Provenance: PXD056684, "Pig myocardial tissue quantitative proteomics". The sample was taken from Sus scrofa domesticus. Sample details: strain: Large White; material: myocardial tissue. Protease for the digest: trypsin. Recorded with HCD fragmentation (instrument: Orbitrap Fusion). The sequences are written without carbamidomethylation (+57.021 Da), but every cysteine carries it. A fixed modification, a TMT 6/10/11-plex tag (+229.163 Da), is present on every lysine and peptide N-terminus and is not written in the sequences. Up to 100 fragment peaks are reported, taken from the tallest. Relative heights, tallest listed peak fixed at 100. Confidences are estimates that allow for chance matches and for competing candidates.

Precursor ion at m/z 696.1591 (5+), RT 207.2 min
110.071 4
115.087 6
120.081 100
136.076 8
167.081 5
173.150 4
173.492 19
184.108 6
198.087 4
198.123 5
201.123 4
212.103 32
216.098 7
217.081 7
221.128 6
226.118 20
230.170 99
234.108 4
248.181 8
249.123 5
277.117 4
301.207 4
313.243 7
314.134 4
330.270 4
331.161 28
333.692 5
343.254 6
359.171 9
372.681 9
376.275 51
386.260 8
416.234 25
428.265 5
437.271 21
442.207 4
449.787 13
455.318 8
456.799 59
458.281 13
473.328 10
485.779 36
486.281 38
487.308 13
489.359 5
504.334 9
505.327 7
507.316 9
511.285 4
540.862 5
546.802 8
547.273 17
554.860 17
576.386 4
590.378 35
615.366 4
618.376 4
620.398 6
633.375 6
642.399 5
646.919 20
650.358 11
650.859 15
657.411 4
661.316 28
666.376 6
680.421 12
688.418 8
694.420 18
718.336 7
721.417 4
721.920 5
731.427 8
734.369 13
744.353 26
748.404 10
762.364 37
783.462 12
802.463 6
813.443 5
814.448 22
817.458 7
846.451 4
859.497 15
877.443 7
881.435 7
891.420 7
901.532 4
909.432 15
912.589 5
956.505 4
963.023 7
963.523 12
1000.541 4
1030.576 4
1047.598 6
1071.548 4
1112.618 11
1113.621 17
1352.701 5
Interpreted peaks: 120.08 -> Imm-F; 230.17 -> whole tag; 762.36 -> b5; 661.32 -> b4; 331.16 -> y3; 744.35 -> b5-18; 416.23 -> b2; 547.27 -> b3; 909.43 -> b6; 859.50 -> y11^2+; 734.37 -> a5; 359.17 -> internal-FPN; 688.42 -> y4; 731.43 -> internal-PKFE; 891.42 -> b6-18; 216.10 -> y2-18; 217.08 -> y2-17; 881.44 -> a6; 817.46 -> y5; 802.46 -> y10-17^2+; 314.13 -> y3-17; 301.21 -> b1; 234.11 -> y2; 657.41 -> internal-AVEK; 901.53 -> internal-PKFEAV
Putative IDs:
1. ADMNTFPNFTFEDPKFEAVEKPQS	good
Chemical formula: C150[13C]12H241N32[15N]3O47S; Monoisotopic mass: 3475.7578 Da; Cleavages seen: 11 of 23; Species: Sus scrofa; Precursor neutral mass: 3475.759 Da